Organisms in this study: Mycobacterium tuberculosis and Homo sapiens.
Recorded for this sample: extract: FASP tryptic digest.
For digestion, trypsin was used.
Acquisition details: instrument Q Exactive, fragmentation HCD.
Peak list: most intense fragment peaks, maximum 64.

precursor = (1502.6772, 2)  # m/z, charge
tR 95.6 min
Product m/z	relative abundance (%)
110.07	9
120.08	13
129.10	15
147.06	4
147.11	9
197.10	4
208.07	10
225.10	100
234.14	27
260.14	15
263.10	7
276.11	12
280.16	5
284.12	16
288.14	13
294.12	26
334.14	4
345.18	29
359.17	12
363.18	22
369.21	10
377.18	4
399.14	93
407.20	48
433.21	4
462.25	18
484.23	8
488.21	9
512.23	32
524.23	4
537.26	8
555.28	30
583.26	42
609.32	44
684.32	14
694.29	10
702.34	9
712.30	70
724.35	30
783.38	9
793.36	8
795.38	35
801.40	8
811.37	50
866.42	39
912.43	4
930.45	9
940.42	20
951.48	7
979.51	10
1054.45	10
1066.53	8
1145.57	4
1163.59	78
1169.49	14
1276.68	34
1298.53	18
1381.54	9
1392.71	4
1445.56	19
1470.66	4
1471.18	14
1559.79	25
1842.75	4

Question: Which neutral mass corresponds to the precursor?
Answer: Mass (neutral) 3003.340 Da, computed as (m/z − 1.00728) × 2.

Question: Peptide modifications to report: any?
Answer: Yes (propionamide on C3 and oxidation on M12).

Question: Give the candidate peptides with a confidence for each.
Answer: SHC(+71.04)IAEVENDEM(+15.99)PADLPSLAADFVESK
Conf.: good, 90%

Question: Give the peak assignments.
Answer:
| m/z | ion |
|---|---|
| 147.11 | y1 |
| 234.14 | y2 |
| 363.18 | y3 |
| 462.25 | y4 |
| 609.32 | y5 |
| 724.35 | y6 |
| 795.38 | y7 |
| 866.42 | y8 |
| 979.51 | y9 |
| 1066.53 | y10 |
| 1163.59 | y11 |
| 1276.68 | y12 |
| 1559.79 | y15 |
| 225.10 | b2 |
| 399.14 | b3 |
| 512.23 | b4 |
| 583.26 | b5 |
| 712.30 | b6 |
| 811.37 | b7 |
| 940.42 | b8 |
| 1054.45 | b9 |
| 1169.49 | b10 |
| 1298.53 | b11 |
| 1445.56 | b12 |
| 129.10 | y1-H2O |
| 345.18 | y3-H2O |
| 1145.57 | y11-H2O |
| 694.29 | b6-H2O |
| 793.36 | b7-H2O |
| 197.10 | a2 |
| 484.23 | a4 |
| 684.32 | a6 |
| 783.38 | a7 |
| 260.14 | C(+71.04)I-CO internal |
| 263.10 | DF internal |
| 284.12 | PAD internal |
| 288.14 | C(+71.04)I internal |
| 334.14 | ADF internal |
| 359.17 | C(+71.04)IA internal |
| 369.21 | PSLA internal |
| 433.21 | ADFV internal |
| 488.21 | C(+71.04)IAE internal |
| 555.28 | PSLAAD internal |
| 110.07 | imm(H) |
| 120.08 | imm(F) |